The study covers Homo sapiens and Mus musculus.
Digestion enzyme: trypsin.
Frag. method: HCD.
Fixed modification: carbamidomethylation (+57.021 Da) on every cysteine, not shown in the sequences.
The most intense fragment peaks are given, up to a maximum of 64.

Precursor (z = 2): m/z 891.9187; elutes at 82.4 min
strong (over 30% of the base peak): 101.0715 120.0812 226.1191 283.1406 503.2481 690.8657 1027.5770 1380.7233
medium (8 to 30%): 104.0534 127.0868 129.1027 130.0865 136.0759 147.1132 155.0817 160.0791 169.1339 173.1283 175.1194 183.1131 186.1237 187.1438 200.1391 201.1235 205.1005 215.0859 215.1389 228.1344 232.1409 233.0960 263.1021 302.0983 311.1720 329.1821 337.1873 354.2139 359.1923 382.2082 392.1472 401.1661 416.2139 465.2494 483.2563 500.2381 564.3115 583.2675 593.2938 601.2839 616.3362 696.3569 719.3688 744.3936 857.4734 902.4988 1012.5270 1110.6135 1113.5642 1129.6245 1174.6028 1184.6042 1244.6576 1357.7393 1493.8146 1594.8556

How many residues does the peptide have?
It has 16 residues.

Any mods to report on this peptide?
Yes. Present: oxidation on M6.

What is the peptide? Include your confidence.
MTMNMM(ox)GLLQLSGPDK (confidence 90%) / MTMNM(ox)MGLLQLSGPDK (confidence 5%)
Localization is not certain.

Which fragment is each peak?
- 101.07: immonium Q
- 104.05: immonium M
- 129.10: y1-H2O
- 130.09: y1-NH3
- 147.11: y1
- 205.10: a2
- 215.09: b2-H2O
- 233.10: b2
- 311.17: int. QLS-H2O
- 329.18: int. QLS
- 359.19: y3
- 416.21: y4
- 503.25: y5
- 616.34: y6
- 744.39: y7
- 857.47: y8
- 1027.58: y10
- 1110.61: y11-CH4SO
- 1174.60: y11
Probably mixed in: GPQVTVDGEVVTLPVATGHVSVTAEGR, charge 3, m/z 892.47; its peaks: b2 155.08, y1 175.12, y2 232.14, b3 283.14, b4 382.21, b5 483.26, y7 719.37, y11 1113.56, y12 1184.60, y14 1380.72, y15 1493.81, y16 1594.86